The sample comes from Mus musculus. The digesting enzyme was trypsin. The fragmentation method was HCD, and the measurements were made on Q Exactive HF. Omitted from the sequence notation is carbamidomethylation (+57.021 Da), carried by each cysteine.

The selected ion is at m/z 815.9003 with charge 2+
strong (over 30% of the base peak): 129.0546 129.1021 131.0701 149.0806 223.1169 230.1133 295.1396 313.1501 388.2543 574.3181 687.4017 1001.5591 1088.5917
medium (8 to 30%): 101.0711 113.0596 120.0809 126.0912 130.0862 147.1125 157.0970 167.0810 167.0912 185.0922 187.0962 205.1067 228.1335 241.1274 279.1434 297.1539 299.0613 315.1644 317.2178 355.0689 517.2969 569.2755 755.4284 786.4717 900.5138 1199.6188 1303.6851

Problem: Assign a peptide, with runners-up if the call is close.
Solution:
  DDPSQSTNVLGEAK(ac)K | fairly confident, 90%

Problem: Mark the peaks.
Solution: y5 at 574.32, y1-18 at 129.10, y10 at 1088.59, y6 at 687.40, int(PSQ-18) at 295.14, int(PSQ) at 313.15, y3 at 388.25, y9 at 1001.56, y1 at 147.11, y2 at 317.22, K(ac)-17 immonium at 126.09, y8 at 900.51, Q immonium at 101.07, int(TNV-18) at 297.15, y4 at 517.30, y1-17 at 130.09, y12 at 1303.69, y7 at 786.47, int(TNV) at 315.16, y11-17 at 1199.62

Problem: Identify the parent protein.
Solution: Immunoglobulin G-binding protein A (spa, P38507, Staphylococcus aureus), residues 131 to 145.

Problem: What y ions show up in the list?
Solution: y1, y2, y3, y4, y5, y6, y7, y8, y9, y10 and y12.